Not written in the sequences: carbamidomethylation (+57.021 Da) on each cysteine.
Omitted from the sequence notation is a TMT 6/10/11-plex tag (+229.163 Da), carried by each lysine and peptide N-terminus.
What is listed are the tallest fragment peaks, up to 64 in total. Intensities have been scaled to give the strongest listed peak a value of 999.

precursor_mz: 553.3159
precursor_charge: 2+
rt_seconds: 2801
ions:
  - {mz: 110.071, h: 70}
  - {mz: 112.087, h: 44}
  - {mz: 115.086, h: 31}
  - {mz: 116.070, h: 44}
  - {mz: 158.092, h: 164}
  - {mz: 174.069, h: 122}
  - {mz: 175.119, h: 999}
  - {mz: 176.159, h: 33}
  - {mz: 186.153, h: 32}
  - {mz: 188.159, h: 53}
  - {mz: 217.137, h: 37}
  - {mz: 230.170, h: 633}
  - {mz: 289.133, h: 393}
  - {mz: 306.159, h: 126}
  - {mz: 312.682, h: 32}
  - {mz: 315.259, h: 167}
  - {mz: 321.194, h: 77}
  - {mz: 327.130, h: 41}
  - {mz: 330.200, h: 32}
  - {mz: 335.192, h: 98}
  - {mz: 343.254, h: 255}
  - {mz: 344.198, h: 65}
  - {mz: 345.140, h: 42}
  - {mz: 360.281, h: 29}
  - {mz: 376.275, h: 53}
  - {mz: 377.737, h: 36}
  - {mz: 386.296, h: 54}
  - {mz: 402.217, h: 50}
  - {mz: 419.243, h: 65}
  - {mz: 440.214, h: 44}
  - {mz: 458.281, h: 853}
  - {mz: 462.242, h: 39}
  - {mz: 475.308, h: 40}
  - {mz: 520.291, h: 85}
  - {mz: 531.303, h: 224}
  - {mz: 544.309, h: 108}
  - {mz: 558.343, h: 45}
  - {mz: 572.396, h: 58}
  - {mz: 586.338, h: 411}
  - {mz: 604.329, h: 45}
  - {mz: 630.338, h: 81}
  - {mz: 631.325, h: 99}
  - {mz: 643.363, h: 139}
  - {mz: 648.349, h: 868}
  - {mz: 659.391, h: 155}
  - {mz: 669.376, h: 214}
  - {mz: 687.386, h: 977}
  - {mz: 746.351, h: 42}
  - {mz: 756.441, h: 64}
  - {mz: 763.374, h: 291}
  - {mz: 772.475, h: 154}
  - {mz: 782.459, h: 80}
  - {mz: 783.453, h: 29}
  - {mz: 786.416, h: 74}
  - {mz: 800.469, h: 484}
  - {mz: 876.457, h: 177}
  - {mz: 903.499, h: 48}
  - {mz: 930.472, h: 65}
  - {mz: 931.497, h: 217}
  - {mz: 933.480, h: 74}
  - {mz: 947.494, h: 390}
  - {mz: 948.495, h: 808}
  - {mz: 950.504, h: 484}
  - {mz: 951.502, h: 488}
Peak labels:
mz,ion
175.119,y1
306.159,y2
419.243,y3
520.291,y4
648.349,y5
763.374,y6
343.254,b1
458.281,b2
586.338,b3
687.386,b4
800.469,b5
158.092,y1-NH3
289.133,y2-NH3
402.217,y3-NH3
630.338,y5-H2O
631.325,y5-NH3
746.351,y6-NH3
669.376,b4-H2O
782.459,b5-H2O
315.259,a1
558.343,a3
659.391,a4
772.475,a5
544.309,parent-H2O 2+
327.130,internal-DQT-H2O
345.140,internal-DQT
112.087,imm. R-NH3
230.170,tag ion
Leading candidate: LDQTIMR (high)
Theoretical neutral mass: 1104.6164 Da
Precursor error: +0.7 ppm
Bond coverage: 6 of 6
Neutral mass: 1104.617 Da
Order not fixed by the main ion series: none

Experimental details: The study covers Homo sapiens and Mus musculus. Sample details: method: TMT isobaric labelling, high pH reversed-phase fractionation, nanoLC-MS/MS DDA; fraction: fraction 11. enzyme=trypsin. How were the ions fragmented? By HCD.